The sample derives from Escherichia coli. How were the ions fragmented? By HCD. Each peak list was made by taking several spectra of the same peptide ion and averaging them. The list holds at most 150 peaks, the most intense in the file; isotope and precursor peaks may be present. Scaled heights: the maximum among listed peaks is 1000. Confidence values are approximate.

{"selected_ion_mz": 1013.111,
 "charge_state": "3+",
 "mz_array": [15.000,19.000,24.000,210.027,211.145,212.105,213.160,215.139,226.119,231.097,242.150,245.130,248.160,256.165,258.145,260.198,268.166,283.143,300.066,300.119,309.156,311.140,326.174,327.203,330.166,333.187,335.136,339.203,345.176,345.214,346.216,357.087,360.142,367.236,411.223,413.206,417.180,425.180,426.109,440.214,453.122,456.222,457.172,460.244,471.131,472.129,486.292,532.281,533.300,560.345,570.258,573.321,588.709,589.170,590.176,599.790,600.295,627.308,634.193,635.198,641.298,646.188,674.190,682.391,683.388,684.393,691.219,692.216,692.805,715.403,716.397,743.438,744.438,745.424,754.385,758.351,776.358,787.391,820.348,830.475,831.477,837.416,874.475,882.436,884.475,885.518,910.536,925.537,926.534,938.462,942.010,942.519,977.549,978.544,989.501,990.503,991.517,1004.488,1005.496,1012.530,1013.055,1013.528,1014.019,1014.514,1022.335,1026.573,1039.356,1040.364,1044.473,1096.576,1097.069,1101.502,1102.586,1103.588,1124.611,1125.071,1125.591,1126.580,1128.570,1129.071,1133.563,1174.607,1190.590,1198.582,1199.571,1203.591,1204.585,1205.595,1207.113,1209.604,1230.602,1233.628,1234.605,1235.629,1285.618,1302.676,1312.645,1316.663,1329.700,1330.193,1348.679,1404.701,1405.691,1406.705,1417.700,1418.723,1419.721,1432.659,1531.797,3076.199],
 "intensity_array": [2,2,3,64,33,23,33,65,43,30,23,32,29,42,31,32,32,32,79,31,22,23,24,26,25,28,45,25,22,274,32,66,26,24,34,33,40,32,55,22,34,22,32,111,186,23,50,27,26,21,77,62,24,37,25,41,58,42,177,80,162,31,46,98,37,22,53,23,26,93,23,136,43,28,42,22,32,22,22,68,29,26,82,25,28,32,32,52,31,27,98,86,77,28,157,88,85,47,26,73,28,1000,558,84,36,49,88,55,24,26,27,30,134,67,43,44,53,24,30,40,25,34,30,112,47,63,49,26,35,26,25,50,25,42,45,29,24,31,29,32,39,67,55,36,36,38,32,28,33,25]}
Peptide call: [+71.0371]-GGDGNYGYNAATEEYGNMIDMGILDPTK
Est. probability: 0.90
Also possible: nothing close
Modifications: propionamide on the N-terminus | Formula: C129H193N33O48S2 | Share of listed intensity explained: 20%
Identified fragments: 248.160 y2, 345.214 y3, 460.244 y4, 573.321 y5, 743.438 y7, 874.475 y8, 989.501 y9, 1102.586 y10, 1233.628 y11, 1404.701 y13, 327.203 y3-H2O, 326.174 int. LDP, 335.136 int. GNY, 360.142 int. TEE, 417.180 int. IDMG, 346.216 y3+i, 744.438 y7+i, 990.503 y9+i, 991.517 y9+2i, 1103.588 y10+i, 1405.691 y13+i, 1406.705 y13+2i